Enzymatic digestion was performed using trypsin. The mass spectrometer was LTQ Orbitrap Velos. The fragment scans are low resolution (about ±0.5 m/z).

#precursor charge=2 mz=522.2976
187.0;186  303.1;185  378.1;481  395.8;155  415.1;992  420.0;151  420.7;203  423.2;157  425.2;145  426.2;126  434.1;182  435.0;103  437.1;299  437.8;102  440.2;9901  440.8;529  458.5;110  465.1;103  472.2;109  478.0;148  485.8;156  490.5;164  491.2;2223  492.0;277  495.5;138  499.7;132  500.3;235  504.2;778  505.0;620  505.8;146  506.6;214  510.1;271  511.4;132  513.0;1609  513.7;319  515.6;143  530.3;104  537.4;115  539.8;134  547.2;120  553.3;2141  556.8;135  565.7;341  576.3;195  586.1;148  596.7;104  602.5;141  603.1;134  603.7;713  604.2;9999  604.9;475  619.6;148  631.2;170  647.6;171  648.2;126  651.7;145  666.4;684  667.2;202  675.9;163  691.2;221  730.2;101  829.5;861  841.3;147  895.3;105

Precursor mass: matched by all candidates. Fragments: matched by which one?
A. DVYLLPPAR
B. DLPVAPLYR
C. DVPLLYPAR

A: DVYLLPPAR. Ion matches (b and y): 9 for A, 3 for B and 6 for C.

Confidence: 0.99
Labelled peaks:
y4 440.2
y5 553.3
y6 666.4
y7 829.5
y7 2+ 415.1
b3 378.1
b4 491.2
b5 604.2
precursor-H2O 2+ 513.0
b4 isotope 492.0
y6 isotope 667.2